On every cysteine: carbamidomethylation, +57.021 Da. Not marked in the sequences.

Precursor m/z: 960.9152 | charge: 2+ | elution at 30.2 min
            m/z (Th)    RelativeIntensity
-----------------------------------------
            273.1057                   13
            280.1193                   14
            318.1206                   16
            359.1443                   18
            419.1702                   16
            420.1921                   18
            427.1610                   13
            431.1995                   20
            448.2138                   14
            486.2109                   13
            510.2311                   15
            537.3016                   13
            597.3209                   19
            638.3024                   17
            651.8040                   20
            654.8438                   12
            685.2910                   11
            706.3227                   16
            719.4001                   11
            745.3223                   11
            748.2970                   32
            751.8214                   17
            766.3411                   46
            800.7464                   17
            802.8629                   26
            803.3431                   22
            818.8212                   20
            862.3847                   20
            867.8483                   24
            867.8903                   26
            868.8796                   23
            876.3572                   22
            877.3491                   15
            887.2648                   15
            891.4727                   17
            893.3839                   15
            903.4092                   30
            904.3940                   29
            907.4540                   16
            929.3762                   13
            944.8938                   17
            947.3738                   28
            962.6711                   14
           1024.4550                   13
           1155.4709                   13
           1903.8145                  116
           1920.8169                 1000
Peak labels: b3 at 419.1702, y3-NH3 at 420.1921, b6 at 748.2970, y13^2 at 751.8214, y6 at 766.3411, y15^2 at 867.8903, b7 at 876.3572, y7 at 903.4092, b8-H2O at 929.3762, b10 at 1155.4709, parent at 1920.8169
Possible identities:
#1 WMTAEEQAAHEAEFDR (90%)
Chemical formula: C82H117N23O29S
Mass error: +2.6 ppm
Intensity explained: 63%
Organism: Caulobacter vibrioides

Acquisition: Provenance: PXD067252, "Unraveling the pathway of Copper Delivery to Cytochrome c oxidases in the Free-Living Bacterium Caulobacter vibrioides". The analysed material came from Caulobacter vibrioides NA1000. The digesting enzyme was trypsin. The measurements were made on timsTOF Pro.